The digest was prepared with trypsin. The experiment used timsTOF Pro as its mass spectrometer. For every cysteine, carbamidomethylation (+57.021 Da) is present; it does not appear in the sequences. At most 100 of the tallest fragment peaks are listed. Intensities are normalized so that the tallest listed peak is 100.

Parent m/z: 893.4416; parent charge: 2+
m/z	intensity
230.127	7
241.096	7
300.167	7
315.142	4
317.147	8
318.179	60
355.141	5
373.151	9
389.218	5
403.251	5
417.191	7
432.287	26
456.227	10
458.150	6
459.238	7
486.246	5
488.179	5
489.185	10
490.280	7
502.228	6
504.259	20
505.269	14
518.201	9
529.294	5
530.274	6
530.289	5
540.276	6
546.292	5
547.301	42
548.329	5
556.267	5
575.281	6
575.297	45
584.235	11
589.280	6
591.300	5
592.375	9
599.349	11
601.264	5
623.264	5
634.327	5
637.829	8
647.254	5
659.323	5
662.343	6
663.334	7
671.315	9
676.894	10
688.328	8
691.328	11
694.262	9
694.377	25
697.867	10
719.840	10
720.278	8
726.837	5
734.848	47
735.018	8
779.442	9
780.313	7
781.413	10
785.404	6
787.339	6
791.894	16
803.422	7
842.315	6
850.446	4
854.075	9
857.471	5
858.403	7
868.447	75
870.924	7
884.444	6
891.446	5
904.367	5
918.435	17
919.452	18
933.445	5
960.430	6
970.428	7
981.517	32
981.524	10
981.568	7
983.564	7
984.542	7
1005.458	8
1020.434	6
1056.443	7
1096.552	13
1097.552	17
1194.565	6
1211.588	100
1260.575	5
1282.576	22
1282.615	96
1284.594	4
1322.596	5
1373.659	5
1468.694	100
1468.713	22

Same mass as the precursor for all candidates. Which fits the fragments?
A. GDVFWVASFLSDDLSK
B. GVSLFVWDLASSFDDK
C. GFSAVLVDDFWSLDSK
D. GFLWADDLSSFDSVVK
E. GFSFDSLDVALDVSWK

D, which is GFLWADDLSSFDSVVK. Matches (b and y ions) = 1 for A, 1 for B, 0 for C, 16 for D and 1 for E.

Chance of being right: 99%
Ions assigned:
b3-H2O: 300.167
b3: 318.179
int WAD: 373.151
y4: 432.287
b4-H2O: 486.246
int WADD: 488.179
b4: 504.259
y5-H2O: 529.294
y5-NH3: 530.289
y5: 547.301
b5: 575.297
y6: 694.377
y13++: 734.848
y7: 781.413
b7-H2O: 787.339
y8: 868.447
precursor-H2O++: 884.444
b8: 918.435
y9: 981.524
b9: 1005.458
y10: 1096.552
y10 13C: 1097.552
y11-NH3: 1194.565
y11: 1211.588
y12: 1282.615
y13: 1468.694